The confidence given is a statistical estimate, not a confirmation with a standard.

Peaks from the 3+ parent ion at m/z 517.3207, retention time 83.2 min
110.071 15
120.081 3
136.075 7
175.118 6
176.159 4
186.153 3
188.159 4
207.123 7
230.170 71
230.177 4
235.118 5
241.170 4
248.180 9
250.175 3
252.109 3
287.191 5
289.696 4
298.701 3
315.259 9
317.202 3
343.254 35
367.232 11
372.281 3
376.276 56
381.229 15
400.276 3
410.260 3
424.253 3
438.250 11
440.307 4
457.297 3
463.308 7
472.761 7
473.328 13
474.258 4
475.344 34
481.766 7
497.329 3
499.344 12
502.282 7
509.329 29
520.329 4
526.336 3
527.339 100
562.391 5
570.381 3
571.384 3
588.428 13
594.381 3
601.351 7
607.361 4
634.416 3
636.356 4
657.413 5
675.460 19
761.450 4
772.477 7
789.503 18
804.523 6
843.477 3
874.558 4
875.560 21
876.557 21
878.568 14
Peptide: [+229.1629]-LPSPHNSLVK[+229.1629]
ID confidence: secure, 99%
Monoisotopic mass: 1548.9394 Da | Mass error: +0.6 ppm | Matched intensity: 67% | Bond coverage: 8 of 9 | Observed mass: 1548.940 Da | Residues whose order the peaks leave open: P4-H5
Ion assignments:
527.339,b3
230.170,intact tag
376.276,y1
343.254,b1
475.344,y2
509.329,b3-H2O
675.460,y4
789.503,y5
110.071,immonium H
381.229,b5++
588.428,y3
499.344,a3
438.250,b6++
315.259,a1
207.123,internal-PH-CO
481.766,b7++
772.477,y5-NH3
472.761,b7-H2O++
235.118,internal-PH
440.307,b2
761.450,b5
252.109,internal-HN

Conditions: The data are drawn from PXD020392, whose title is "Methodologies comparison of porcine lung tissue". Sample: Sus scrofa domesticus. Sample conditions: material: lung tissue; tmt mix: control and hydrogen sulfide inhalation lung samples; fraction: fraction 4. Protease used: trypsin. The fragmentation method was HCD, and the measurements were made on Orbitrap Fusion Lumos.